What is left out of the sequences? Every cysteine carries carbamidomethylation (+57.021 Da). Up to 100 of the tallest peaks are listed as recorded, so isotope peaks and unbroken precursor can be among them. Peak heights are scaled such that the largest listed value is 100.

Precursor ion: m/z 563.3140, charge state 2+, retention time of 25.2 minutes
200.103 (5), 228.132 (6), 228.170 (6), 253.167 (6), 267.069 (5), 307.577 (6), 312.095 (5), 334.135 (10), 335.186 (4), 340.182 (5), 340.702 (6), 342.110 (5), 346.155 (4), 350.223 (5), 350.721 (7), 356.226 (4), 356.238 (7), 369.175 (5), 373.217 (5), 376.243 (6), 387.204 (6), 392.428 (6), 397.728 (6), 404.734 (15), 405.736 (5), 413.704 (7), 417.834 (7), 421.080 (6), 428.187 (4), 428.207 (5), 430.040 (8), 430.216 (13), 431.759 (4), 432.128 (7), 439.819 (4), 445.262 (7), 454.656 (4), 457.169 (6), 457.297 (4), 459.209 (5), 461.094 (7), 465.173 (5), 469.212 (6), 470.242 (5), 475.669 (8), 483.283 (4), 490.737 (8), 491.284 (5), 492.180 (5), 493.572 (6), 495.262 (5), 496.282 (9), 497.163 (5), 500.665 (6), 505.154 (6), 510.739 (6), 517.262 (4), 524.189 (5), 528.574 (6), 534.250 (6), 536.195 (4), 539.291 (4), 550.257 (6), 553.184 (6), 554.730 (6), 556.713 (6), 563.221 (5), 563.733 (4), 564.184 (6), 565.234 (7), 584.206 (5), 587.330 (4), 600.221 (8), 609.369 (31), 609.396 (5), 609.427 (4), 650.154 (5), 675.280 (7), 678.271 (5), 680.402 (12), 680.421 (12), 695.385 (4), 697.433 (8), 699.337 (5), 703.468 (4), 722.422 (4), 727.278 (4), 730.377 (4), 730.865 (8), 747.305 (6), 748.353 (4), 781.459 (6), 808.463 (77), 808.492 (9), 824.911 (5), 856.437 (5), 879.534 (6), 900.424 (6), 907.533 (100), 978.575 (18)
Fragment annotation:
- 517.262: y5
- 856.437: y8
- 609.369: b5
- 680.402: b6
- 340.702: b6^2
- 808.463: b7
- 404.734: b7^2
- 907.533: b8
- 978.575: b9
- 428.207: y4-H2O
- 253.167: b2-NH3
- 350.223: b3-NH3
- 445.262: b8-H2O^2
- 879.534: a8
- 340.182: internal PIE
- 496.282: internal RPIE
Best hit: LRPIEAQVAE (confidence 0.98)
Mods: none; Chemical formula: C49H84N14O16; Calculated mass: 1124.6190 Da; Precursor mass error: -4.9 ppm; Cleavages seen: 6 of 9; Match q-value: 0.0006; Protein match: Acyl-CoA dehydrogenase, short-chain specific (CCNA_00436, A0A0H3C4N6); Protein positions: 23-32; Organism: Caulobacter vibrioides; Precursor neutral mass: 1124.613 Da

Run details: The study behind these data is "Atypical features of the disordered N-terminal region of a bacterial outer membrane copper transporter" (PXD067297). Source organism: Caulobacter vibrioides NA1000. Sample details: strain: NA1000; medium: PYE. Protein cleavage by trypsin. Instrument | timsTOF Pro.